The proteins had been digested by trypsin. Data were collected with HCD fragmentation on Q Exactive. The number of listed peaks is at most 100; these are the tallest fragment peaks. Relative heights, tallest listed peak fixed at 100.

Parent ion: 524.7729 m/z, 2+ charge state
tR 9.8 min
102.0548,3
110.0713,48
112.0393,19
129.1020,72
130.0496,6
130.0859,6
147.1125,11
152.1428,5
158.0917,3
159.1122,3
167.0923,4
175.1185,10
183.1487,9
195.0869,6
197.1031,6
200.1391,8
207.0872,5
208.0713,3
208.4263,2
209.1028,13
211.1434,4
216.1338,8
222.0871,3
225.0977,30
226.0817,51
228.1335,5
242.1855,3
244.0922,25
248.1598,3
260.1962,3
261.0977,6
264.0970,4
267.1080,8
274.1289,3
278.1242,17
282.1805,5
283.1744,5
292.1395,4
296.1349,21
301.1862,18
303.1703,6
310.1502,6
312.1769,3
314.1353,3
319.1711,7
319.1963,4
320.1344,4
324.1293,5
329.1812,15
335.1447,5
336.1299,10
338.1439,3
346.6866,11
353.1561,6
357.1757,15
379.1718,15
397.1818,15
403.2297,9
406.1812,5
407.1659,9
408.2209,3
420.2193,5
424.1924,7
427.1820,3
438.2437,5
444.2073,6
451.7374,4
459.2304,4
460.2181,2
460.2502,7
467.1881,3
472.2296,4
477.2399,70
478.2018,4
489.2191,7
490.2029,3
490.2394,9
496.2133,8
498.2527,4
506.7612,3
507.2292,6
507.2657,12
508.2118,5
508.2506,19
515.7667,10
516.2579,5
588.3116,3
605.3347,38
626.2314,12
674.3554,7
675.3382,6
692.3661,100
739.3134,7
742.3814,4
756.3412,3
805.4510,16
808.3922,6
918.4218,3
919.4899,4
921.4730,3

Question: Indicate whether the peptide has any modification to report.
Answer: Yes, list acetylation on the N-terminus.

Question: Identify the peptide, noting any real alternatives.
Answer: [Acetyl]-SNLSKGTGSR (prob. 99%)

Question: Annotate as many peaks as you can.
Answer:
* 102.0548 = a1
* 130.0496 = b1
* 158.0917 = y1-NH3
* 175.1185 = y1
* 200.1391 = int NL-CO
* 216.1338 = int SK
* 226.0817 = b2-H2O
* 228.1335 = int NL
* 244.0922 = b2
* 303.1703 = y6++
* 319.1711 = y3
* 329.1812 = a3
* 346.6866 = y7++
* 357.1757 = b3
* 403.2297 = y8++
* 420.2193 = y4
* 427.1820 = b4-NH3
* 444.2073 = b4
* 451.7374 = y9-NH3++
* 459.2304 = y5-H2O
* 460.2181 = y5-NH3
* 460.2502 = y9++
* 477.2399 = y5
* 515.7667 = precursor-H2O++
* 516.2579 = precursor-NH3++
* 588.3116 = y6-NH3
* 605.3347 = y6
* 674.3554 = y7-H2O
* 675.3382 = y7-NH3
* 692.3661 = y7
* 805.4510 = y8
* 919.4899 = y9

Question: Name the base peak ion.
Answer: Ion: y7. m/z: 692.3661. Corresponds to the last 7 residues (SKGTGSR), charge 1+.

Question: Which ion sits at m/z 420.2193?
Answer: m/z 420.2193 represents y4, namely the last 4 residues (TGSR), charge 1+.

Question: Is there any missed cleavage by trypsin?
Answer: Missed cleavage count: 1; located after K5.

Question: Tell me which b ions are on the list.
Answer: b1, b2, b3 and b4.